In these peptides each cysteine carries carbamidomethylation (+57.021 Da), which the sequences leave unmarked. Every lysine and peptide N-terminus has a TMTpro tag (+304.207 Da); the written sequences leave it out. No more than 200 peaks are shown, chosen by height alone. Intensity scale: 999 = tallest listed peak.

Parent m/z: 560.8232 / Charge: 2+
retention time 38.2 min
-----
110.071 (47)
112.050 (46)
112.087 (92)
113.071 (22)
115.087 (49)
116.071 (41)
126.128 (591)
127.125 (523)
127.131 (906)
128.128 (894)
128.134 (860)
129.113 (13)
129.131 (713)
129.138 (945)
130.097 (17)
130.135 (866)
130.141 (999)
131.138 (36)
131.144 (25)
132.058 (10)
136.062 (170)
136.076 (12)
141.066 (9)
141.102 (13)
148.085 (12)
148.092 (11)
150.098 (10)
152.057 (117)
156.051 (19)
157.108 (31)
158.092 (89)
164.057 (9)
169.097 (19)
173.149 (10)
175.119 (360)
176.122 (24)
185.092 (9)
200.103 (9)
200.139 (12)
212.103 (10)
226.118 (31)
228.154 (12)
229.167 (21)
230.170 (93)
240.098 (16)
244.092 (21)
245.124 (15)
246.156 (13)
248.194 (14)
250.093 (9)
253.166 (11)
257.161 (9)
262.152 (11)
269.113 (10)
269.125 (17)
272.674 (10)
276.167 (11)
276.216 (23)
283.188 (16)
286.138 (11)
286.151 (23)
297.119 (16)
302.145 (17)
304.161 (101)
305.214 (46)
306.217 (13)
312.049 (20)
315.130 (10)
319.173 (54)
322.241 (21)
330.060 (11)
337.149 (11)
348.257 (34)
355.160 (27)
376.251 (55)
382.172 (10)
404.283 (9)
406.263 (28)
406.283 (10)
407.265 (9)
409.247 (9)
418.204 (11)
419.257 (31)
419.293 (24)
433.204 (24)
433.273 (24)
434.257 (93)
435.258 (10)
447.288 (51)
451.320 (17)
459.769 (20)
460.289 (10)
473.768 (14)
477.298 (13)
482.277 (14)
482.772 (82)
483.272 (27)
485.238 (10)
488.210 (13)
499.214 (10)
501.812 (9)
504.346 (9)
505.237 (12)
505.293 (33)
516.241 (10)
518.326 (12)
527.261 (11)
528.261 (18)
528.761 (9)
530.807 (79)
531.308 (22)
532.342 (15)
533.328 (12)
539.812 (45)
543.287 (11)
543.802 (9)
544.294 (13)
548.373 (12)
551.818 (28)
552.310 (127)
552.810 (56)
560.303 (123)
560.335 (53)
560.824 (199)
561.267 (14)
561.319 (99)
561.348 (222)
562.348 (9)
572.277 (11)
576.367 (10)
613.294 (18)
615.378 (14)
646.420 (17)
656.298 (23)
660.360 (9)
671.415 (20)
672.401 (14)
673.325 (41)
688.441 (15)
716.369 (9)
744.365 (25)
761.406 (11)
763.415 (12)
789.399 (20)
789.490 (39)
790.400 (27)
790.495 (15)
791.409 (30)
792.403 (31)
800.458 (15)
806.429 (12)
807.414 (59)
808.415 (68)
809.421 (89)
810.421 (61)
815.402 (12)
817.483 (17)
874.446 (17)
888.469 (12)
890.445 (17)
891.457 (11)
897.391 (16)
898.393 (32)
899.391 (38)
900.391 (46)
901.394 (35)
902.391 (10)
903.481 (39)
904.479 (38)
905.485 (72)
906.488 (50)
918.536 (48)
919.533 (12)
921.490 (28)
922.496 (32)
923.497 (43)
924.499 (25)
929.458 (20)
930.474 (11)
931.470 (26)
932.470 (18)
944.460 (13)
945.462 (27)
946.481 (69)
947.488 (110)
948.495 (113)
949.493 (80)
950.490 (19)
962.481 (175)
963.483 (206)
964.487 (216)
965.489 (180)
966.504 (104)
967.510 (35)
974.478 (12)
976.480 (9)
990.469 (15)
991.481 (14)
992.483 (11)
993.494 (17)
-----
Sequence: GGLREER 75%; or GGIREER 15%
Measured neutral mass: 1119.632 Da
What each peak is, taking the likeliest candidate: 112.087 is immonium R-NH3, 126.128 is reporter, 127.125 is reporter, 127.131 is reporter, 128.128 is reporter, 128.134 is reporter, 129.113 is immonium R, 129.131 is reporter, 129.138 is reporter, 130.135 is reporter, 130.141 is reporter, 131.138 is reporter, 131.144 is reporter, 157.108 is y1-H2O+, 158.092 is y1-NH3+, 175.119 is y1+, 176.122 is y1+ M+1, 286.151 is y2-H2O+, 304.161 is y2+, 305.214 is cleaved tag, 306.217 is cleaved tag M+1, 409.247 is b5++, 419.257 is b2+, 433.204 is y3+, 473.768 is b6++, 504.346 is a3+, 532.342 is b3+, 551.818 is p-H2O++, 552.310 is p-NH3++, 552.810 is p-NH3++ M+1, 560.824 is p++, 572.277 is y4-NH3+, 671.415 is b4-NH3+, 688.441 is b4+, 789.490 is a5+, 790.495 is a5+ M+1, 800.458 is b5-NH3+, 817.483 is b5+
Likely interfering peptide: AAPAGEGSR, 2+, precursor 560.31. Ions: 262.152 is y2+, 319.173 is y3+, 447.288 is b2+, 505.237 is y5+, 615.378 is b4+, 672.401 is b5+, 673.325 is y7+, 744.365 is y8+

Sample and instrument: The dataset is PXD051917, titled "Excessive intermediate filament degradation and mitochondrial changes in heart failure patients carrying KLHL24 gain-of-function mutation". The sample was sourced from Homo sapiens. enzyme=trypsin. The peptide ions were fragmented by HCD; the mass spectrometer was Orbitrap Exploris 480.